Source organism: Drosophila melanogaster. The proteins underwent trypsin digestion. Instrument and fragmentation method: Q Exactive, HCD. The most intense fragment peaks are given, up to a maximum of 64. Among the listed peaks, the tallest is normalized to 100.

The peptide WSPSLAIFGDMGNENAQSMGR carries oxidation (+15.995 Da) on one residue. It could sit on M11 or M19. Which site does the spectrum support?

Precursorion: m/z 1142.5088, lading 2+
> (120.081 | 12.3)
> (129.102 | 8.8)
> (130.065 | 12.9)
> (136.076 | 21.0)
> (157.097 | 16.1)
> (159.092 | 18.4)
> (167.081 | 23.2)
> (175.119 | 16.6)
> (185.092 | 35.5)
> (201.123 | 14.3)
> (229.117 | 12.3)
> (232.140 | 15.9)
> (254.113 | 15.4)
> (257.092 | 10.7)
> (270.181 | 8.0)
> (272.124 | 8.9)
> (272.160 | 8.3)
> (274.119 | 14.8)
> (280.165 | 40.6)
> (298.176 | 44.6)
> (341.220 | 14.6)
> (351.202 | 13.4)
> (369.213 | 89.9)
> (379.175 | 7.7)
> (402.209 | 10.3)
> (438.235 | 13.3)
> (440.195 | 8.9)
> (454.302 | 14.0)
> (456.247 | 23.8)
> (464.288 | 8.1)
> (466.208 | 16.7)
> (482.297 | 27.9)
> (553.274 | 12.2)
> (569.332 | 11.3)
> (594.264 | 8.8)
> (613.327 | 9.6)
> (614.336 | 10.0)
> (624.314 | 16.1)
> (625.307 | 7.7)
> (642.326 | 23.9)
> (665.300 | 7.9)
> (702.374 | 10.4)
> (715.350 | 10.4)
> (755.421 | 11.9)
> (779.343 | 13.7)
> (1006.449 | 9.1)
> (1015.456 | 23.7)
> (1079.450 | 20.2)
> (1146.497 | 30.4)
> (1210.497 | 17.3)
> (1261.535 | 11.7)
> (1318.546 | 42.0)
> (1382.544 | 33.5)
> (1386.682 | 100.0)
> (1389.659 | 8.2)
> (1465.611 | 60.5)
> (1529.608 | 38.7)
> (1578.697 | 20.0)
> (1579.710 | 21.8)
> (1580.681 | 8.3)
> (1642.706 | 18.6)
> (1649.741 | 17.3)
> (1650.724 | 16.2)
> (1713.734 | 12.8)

The modification resides on M19; written in full, WSPSLAIFGDMGNENAQSM[Oxidation]GR. Checked against y4 at 466.208, y7 at 779.343 and y10 at 1079.450: M19 fits, no fit for M11.

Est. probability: 0.99
Marked peaks: y1 at 175.119, y2 at 232.140, y3 at 379.175, y4 at 466.208, y5 at 594.264, y6 at 665.300, y7 at 779.343, y10 at 1079.450, y11 at 1210.497, y13 at 1382.544, y14 at 1529.608, y15 at 1642.706, y16 at 1713.734, b2 at 274.119, b6 at 642.326, y4-CH4SO at 402.209, y7-CH4SO at 715.350, y10-CH4SO at 1015.456, y11-CH4SO at 1146.497, y13-CH4SO at 1318.546, y14-CH4SO at 1465.611, y15-CH4SO at 1578.697, y16-CH4SO at 1649.741, b4-H2O at 440.195, b5-H2O at 553.274, b6-H2O at 624.314, SPS-H2O internal at 254.113, SPS internal at 272.124, SLA internal at 272.160, PSL-H2O internal at 280.165, PSL internal at 298.176, PSLA internal at 369.213, PSLAI internal at 482.297, F immonium at 120.081, W immonium at 159.092, y15-CH4SO iso1 at 1579.710